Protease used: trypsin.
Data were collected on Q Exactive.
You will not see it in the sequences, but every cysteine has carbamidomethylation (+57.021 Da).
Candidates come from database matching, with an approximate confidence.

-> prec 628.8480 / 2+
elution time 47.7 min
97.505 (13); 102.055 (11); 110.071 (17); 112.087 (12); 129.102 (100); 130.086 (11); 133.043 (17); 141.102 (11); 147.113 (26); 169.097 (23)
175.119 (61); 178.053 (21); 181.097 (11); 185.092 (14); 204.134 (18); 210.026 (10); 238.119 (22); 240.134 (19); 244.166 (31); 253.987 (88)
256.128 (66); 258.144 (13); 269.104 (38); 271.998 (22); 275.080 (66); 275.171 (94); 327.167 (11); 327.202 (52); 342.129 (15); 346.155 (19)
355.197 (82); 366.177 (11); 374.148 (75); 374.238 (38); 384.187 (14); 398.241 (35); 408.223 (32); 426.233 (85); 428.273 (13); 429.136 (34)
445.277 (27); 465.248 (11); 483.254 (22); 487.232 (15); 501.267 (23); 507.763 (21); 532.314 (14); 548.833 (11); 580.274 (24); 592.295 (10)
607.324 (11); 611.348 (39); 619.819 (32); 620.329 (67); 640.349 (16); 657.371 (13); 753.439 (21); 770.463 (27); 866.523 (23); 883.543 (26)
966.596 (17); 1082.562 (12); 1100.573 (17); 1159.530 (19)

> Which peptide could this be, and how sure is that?
CNVIITQPRR
Match confidence: 0.99
Alternative assignments: none found

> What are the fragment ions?
Imm-R-NH3: 112.087
a1: 133.043
y1: 175.119
b2: 275.080
internal TQP: 327.167
internal NVI: 327.202
a3: 346.155
b3: 374.148
y3: 428.273
b4: 487.232
y9++: 548.833
parent-NH3++: 620.329
y5-NH3: 640.349
y5: 657.371
y6-NH3: 753.439
y6: 770.463
y7-NH3: 866.523
y7: 883.543
b9: 1082.562

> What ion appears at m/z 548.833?
Identity of m/z 548.833: y9++ - the last 9 residues (NVIITQPRR), charge 2+.

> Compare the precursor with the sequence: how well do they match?
Error in ppm: -0.4 (calculated m/z 628.8482).